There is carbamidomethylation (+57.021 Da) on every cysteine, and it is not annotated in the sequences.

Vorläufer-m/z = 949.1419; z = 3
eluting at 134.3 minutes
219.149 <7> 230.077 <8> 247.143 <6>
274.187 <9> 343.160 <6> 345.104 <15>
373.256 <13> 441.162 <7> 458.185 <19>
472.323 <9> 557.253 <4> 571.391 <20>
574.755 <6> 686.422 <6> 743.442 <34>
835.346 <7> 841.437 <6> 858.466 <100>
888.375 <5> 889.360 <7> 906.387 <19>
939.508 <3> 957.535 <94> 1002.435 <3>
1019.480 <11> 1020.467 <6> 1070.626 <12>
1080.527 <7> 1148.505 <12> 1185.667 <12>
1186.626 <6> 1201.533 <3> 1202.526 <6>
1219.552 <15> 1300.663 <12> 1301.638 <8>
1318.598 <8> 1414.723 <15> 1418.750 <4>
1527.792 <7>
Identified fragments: y2 (274.187) | y3 (373.256) | y4 (472.323) | y5 (571.391) | y6 (686.422) | y7 (743.442) | y8 (858.466) | y9 (957.535) | y10 (1070.626) | y11 (1185.667) | y12 (1300.663) | y13 (1414.723) | y14 (1527.792) | b2 (247.143) | b7 (835.346) | b8 (906.387) | b9 (1019.480) | b10 (1148.505) | b11 (1219.552) | b12 (1318.598) | y8-NH3 (841.437) | y9-H2O (939.508) | b8-H2O (888.375) | b8-NH3 (889.360) | b9-NH3 (1002.435) | b11-H2O (1201.533) | b11-NH3 (1202.526) | a2 (219.149) | int. ND (230.077) | int. LND (343.160) | int. NDD (345.104) | int. LNDD (458.185)
Best match: VFNSEEEAIEAVLNDDIVDGDVVVVR
Conf.: 0.99
Also possible: none close
Modified residues: none
Cleavages seen: 19 of 25
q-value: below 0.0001
Protein match: Dihydroxy-acid dehydratase (ilvD, Q8DRT7)
Protein positions: 415-440
Organism: Streptococcus mutans
Measured neutral mass: 2844.404 Da
Residues whose order the peaks leave open: V1-F2, N3-E7, V25-R26

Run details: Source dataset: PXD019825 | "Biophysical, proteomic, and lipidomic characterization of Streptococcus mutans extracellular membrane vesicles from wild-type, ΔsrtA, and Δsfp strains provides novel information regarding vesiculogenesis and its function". Sample organism: Streptococcus mutans serotype C. Conditions of this sample: material: cytoplasmic membrane; medium: Terleckyj defined medium; genotype: srtA deletion. Cleavage enzyme: trypsin. Source instrument: Q Exactive HF.